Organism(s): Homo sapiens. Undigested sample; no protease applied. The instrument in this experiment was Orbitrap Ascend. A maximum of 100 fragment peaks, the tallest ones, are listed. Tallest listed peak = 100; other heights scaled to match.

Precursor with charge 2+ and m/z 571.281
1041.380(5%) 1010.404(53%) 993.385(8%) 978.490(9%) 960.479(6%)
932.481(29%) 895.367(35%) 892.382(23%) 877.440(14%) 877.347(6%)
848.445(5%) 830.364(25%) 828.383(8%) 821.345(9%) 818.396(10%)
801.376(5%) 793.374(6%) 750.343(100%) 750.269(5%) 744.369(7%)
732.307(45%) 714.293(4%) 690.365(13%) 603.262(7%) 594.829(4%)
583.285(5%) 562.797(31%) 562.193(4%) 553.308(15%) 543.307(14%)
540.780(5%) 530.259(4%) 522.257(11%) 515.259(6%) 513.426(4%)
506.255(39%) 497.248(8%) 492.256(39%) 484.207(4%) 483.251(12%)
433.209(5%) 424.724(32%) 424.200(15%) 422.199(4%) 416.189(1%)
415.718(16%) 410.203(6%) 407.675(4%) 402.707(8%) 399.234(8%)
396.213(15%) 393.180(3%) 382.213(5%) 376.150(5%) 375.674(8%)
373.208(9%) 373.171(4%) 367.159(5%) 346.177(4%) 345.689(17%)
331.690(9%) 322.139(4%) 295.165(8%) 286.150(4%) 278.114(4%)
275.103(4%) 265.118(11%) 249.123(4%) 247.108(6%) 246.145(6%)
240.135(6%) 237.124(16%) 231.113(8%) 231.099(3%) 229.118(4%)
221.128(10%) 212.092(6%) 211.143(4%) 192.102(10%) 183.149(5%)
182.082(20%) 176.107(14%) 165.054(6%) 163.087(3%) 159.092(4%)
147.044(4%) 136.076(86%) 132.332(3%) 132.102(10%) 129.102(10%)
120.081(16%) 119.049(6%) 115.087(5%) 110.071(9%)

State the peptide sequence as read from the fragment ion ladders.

For precursor m/z 571.281 and charge 2+: neutral mass 1140.547 Da.

Stepping through the y ions from the C-terminus, beginning from water plus a proton (19.018):
y1 182.082: +163.064 = Y
y2 295.165: +113.083 = L/I
y4 506.255: +211.090 = possibly N + P
y? 877.440: +371.185 = a gap, left open
y? 978.490: +101.050 = T
How far from the last y ion to MH+? 163.06 = Y

From a start of one proton (1.007), the b ions read from the N-terminal end:
b2 265.118: +264.111 = possibly T + Y
b4 522.257: +257.139 = possibly E + K, or R + T
b6 750.343: +228.086 = possibly M + P, or N + N
b8 960.479: +210.136 = possibly L/I + P
How far from the last b ion to MH+ minus water? 163.07 = Y

b 522.257 plus y 506.255 differs from the neutral mass plus two protons by 114.05 = N
b 750.343 plus y 506.255 differs from the neutral mass plus two protons by 114.04 = N
b 750.343 plus y 295.165 differs from the neutral mass plus two protons by 97.05 = P

Combined: YT[257.139 Da]NNPLY. These steps give only the mass of each gap. L stands for leucine or isoleucine, which have the same mass.

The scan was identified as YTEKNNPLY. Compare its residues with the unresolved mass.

- EK: calculated 257.138, observed 257.139
Calculated mass 1140.545 Da; observed 1140.547 Da.

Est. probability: 0.99
Assignments:
imm. Y 136.076
y1 182.082
a2 237.124
b2-H2O 247.108
b2 265.118
y2 295.165
b6-NH3²⁺ 367.159
b6²⁺ 375.674
b3-H2O 376.150
b7²⁺ 424.200
y4 506.255
b4 522.257
b6 750.343
b7-NH3 830.364
y7 877.440
a8 932.481
b8 960.479
y8 978.490
Further peaks fit a co-eluting peptide: KEDTEEYNL/2 at m/z 570.76, with y1 132.102, y2 246.145, b3 373.171, b5 603.262, b6 732.307, b7 895.367